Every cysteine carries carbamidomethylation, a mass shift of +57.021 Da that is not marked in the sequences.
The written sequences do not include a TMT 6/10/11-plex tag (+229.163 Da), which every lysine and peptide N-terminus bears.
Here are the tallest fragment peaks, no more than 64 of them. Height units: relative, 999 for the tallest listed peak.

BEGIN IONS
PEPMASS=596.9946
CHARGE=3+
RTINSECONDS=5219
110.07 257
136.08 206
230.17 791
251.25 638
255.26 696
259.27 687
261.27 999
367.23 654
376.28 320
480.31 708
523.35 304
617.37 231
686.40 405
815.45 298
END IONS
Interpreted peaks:
* 376.28 = y1 +K
* 523.35 = y2 +F
* 686.40 = y3 +Y
* 815.45 = y4 +E
* 367.23 = b1 +H
* 480.31 = b2 +L
* 617.37 = b3 +H
* 110.07 = imm H
* 136.08 = imm Y
* 230.17 = cleaved tag
Hits:
1. HLHEEVEYFK	99%
PTMs: only the fixed ones
Error: +0.4 ppm
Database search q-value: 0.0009
Order not fixed by the main ion series: E4-V6

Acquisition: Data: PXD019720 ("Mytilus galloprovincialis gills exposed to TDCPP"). The sample was prepared from Mytilus galloprovincialis. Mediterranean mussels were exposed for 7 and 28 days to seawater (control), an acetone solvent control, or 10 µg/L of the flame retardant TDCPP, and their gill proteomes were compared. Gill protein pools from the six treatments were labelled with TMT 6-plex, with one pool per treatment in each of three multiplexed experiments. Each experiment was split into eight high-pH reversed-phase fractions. The sample: run type: fraction series; material: gills; mixed conditions: control, solvent control (acetone) and TDCPP 10 µg/L at 7 and 28 days; extract: high pH reversed-phase peptide fraction; fraction: fraction 3. Proteolysis was carried out with trypsin. Instrument used: LTQ Orbitrap Elite.